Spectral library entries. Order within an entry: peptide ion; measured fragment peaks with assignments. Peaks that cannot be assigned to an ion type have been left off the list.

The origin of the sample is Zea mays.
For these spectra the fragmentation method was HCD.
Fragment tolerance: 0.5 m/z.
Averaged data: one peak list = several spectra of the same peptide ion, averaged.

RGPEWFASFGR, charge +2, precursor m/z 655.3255
197.16,0.263 b2-NH3
440.33,0.495 b4
745.48,0.153 a6
816.52,0.152 a7
844.53,0.338 b7
870.54,0.697 y7
871.49,0.226 y7 M+1
913.54,0.178 b8-H2O
931.53,0.415 b8
1050.60,0.222 a9
1079.62,0.119 y9-NH3
1096.61,0.416 y9
1135.59,0.389 b10
1153.62,1.000 y10
1154.62,0.380 y10 M+1
Estimated probability: 99%

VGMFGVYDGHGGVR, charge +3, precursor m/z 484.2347
582.43,1.000 y6
583.40,0.142 y6 M+1
676.47,0.063 y13++
697.42,0.552 y7
860.49,0.991 y8
861.49,0.252 y8 M+1
959.54,0.114 y9
1016.58,0.317 y10
1163.63,0.092 y11
Estimated probability: 99%

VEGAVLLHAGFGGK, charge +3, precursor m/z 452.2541
229.17,0.293 b2
244.25,0.107 y3-NH3
261.19,0.213 y3
286.23,0.083 b3
408.30,0.188 y4
465.29,0.482 y5
518.41,0.059 y6-H2O
526.36,0.080 y11-H2O++
536.37,0.823 y6
537.35,0.126 y6 M+1
673.45,1.000 y7
674.44,0.244 y7 M+1
786.51,0.820 y8
787.49,0.185 y8 M+1
899.61,0.564 y9
900.61,0.156 y9 M+1
998.70,0.110 y10
Estimated probability: 99%

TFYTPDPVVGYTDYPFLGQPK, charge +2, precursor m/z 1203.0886
135.98,0.403 immonium Y
147.17,0.073 y1
221.15,0.698 a2
226.26,0.096 y2-H2O
244.20,0.372 y2
249.12,0.621 b2
355.27,0.111 y3-NH3
372.23,0.067 y3
394.30,0.084 b3-H2O
411.30,0.064 y4-H2O
412.22,0.376 b3
413.31,0.082 b3 M+1
429.27,0.254 y4
430.25,0.085 y4 M+1
495.34,0.094 b4-H2O
513.33,0.176 b4
542.40,0.155 y5
689.42,0.126 y6
690.49,0.068 y6 M+1
707.44,0.070 b6-H2O
769.45,0.069 y7-NH3
786.56,0.694 y7
787.56,0.176 y7 M+1
841.20,0.226 y15++
949.65,0.513 y8
950.58,0.155 y8 M+1
1002.51,0.067 b9-H2O
1064.61,0.198 y9
1165.70,0.305 y10
1166.71,0.150 y10 M+1
1328.69,0.187 y11
1329.79,0.085 y11 M+1
1385.76,1.000 y12
1386.75,0.411 y12 M+1
1484.84,0.418 y13
1485.83,0.160 y13 M+1
1680.94,0.361 y15
1681.97,0.194 y15 M+1
Estimated probability: 99%

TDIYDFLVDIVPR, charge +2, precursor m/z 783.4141
135.97,0.217 immonium Y
157.16,0.054 y1-H2O
175.12,0.185 y1
189.10,0.131 a2
217.11,0.540 b2
254.22,0.029 y2-H2O
255.14,0.213 y2-NH3
272.25,0.607 y2
302.28,0.053 a3
312.28,0.051 b3-H2O
330.22,0.316 b3
371.31,0.317 y3
372.40,0.046 y3 M+1
465.35,0.029 a4
475.37,0.085 b4-H2O
484.41,0.841 y4
485.38,0.112 y4 M+1
493.30,0.045 b4
582.46,0.035 y5-NH3
590.33,0.115 b5-H2O
599.46,0.660 y5
600.44,0.096 y5 M+1
608.35,0.067 b5
698.55,0.782 y6
699.55,0.153 y6 M+1
737.41,0.061 b6-H2O
755.42,0.077 b6
756.38,0.029 b6 M+1
811.64,0.727 y7
812.65,0.170 y7 M+1
868.56,0.038 b7
958.70,0.826 y8
959.70,0.263 y8 M+1
1073.72,1.000 y9
1074.72,0.346 y9 M+1
1236.75,0.951 y10
1237.74,0.386 y10 M+1
1349.82,0.071 y11
1350.82,0.035 y11 M+1
Estimated probability: 99%